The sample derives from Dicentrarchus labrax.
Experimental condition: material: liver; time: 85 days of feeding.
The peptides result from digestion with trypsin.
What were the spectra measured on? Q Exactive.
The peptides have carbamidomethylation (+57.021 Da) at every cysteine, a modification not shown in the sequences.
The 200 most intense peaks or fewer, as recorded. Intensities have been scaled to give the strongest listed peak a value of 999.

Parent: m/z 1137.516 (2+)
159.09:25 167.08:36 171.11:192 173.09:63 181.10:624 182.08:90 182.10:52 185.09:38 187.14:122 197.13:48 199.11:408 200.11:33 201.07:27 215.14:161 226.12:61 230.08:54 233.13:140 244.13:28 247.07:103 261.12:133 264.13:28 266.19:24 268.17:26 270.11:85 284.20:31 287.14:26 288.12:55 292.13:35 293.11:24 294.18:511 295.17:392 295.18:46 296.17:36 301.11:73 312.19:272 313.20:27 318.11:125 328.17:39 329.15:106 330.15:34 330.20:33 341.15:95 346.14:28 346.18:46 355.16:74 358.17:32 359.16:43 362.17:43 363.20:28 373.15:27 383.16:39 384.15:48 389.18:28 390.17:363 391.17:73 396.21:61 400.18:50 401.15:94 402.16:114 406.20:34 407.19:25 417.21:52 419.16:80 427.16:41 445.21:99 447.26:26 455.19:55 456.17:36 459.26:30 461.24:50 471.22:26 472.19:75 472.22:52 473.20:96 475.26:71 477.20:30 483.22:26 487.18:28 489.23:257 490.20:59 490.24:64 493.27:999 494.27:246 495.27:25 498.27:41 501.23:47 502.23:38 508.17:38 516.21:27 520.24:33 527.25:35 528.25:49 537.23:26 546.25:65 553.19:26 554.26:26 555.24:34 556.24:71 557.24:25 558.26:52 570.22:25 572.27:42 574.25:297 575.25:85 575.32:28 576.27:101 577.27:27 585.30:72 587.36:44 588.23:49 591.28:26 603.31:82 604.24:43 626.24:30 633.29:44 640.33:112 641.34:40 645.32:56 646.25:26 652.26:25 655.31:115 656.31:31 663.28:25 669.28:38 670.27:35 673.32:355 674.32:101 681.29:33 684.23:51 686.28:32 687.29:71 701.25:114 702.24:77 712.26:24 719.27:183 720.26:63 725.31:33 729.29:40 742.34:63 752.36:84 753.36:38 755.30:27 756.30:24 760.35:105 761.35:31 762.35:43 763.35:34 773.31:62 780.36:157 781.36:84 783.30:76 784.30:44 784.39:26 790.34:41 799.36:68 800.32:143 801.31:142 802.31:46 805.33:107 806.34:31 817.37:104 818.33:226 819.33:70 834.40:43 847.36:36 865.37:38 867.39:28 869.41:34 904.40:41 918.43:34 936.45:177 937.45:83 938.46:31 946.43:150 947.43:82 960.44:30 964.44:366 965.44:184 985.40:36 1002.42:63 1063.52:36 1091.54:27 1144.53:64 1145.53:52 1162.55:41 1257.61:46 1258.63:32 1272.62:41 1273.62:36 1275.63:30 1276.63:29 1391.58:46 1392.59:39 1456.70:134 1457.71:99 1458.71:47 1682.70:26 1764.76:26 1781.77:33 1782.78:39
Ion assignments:
* 182.08 = y1+ +Y
* 295.17 = y2+ +L
* 396.21 = y3+ +T
* 493.27 = y4+ +P
* 640.33 = y5+ +F
* 784.39 = y7+ +SG
* 1272.62 = y11+
* 1456.70 = y13+ +PS
* 247.07 = b2+ +MD
* 318.11 = b3+ +A
* 419.16 = b4+ +T
* 490.20 = b5+ +A
* 604.24 = b6+ +N
* 719.27 = b7+ +D
* 818.33 = b8+ +V
* 1002.42 = b10+ +PS
* 1391.58 = b13+ +PYE
* 1781.77 = b17+
* 475.26 = y4-H2O+
* 401.15 = b4-H2O+
* 472.19 = b5-H2O+
* 701.25 = b7-H2O+
* 702.24 = b7-NH3+
* 800.32 = b8-H2O+
* 801.31 = b8-NH3+
* 790.34 = a8+
* 226.12 = ATA-H2O internal
* 244.13 = ATA internal
* 270.11 = DAT-H2O internal
* 287.14 = TAN internal
* 288.12 = DAT internal
* 292.13 = SGF internal
* 294.18 = PTL-H2O internal
* 301.11 = AND internal
* 312.19 = PTL internal
* 328.17 = FPT-H2O internal
* 329.15 = NDV internal
* 346.18 = FPT internal
* 358.17 = ATAN internal
* 359.16 = DATA internal
* 389.18 = SGFP internal
* 390.17 = PYE internal
* 400.18 = ANDV internal
* 402.16 = TAND internal
* 445.21 = PSPY internal
* 459.26 = FPTL internal
* 477.20 = SPYE internal
* 489.23 = PYEV internal
* 574.25 = PSPYE internal
* 576.27 = PYEVS internal
* 633.29 = PYEVSG internal
* 673.32 = PSPYEV internal
* 295.18 = PTL-H2O internal iso1
* 296.17 = y2+ iso1
* 313.20 = PTL internal iso1
* 330.15 = NDV internal iso1
* 391.17 = PYE internal iso1
* 490.24 = PYEV internal iso1
* 494.27 = y4+ iso1
* 495.27 = y4+ iso2
* 575.25 = PSPYE internal iso1
* 577.27 = PYEVS internal iso1
* 641.34 = y5+ iso1
* 674.32 = PSPYEV internal iso1
* 720.26 = b7+ iso1
* 802.31 = b8-NH3+ iso1
* 819.33 = b8+ iso1
* 1273.62 = y11+ iso1
* 1392.59 = b13+ iso1
* 1457.71 = y13+ iso1
* 1458.71 = y13+ iso2
* 1782.78 = b17+ iso1
Sequence: MDATANDVPSPYEVSGFPTLY
Confidence: 99%
Modifications: none | Elemental formula: C102H148N22O35S | Theoretical neutral mass: 2273.0198 Da | Bonds covered: 15 of 20 | Observed mass: 2273.017 Da | Cleavage: one end was not made by the enzyme | Residues whose order the peaks leave open: M1-D2, P9-S10, P11-E13, S15-G16